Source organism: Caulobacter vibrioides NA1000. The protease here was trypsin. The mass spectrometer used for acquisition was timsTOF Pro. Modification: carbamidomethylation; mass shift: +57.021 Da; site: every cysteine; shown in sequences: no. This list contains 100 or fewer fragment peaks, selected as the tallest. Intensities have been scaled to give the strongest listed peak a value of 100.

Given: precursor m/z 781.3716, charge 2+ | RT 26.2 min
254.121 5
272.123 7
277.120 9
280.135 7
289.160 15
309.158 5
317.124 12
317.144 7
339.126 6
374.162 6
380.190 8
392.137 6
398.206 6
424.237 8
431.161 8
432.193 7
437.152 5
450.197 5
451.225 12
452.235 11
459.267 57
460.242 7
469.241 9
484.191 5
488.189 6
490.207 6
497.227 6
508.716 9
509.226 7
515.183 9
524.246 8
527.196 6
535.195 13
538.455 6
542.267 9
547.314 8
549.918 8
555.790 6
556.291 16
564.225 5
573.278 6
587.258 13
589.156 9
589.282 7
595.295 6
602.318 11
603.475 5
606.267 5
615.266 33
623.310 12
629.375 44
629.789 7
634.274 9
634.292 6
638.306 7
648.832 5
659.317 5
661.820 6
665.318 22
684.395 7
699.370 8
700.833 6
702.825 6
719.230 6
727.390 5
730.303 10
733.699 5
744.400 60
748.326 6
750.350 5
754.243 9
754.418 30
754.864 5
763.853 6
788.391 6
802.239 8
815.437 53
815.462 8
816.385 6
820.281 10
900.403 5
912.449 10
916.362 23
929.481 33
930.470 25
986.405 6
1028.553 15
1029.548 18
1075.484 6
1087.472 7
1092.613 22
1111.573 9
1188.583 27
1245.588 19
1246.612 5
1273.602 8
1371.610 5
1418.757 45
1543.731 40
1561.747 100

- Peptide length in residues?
  Number of residues: 16.

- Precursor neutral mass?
  The value is 1560.729 Da, the product of (m/z − 1.00728) and 2.

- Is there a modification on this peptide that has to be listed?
  No modifications to list.

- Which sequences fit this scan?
  GSATGCVNADAVGLNR, probability 99%

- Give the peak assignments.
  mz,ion
289.160,y2
317.144,b4
374.162,b5
459.267,y4
615.266,b7-H2O
623.310,y12++
629.375,y6
665.318,y13-NH3++
700.833,y14-NH3++
744.400,y7
815.437,y8
912.449,y9-NH3
916.362,b10-NH3
929.481,y9
986.405,b11-H2O
1028.553,y10
1029.548,y10 isotope
1188.583,y11
1245.588,y12
1273.602,b14
1561.747,prec
Looks chimeric with: AAPASAPAAVAPTAAAPR (2+), giving b5 398.206, b6 469.241, y8 754.418, y12 1092.613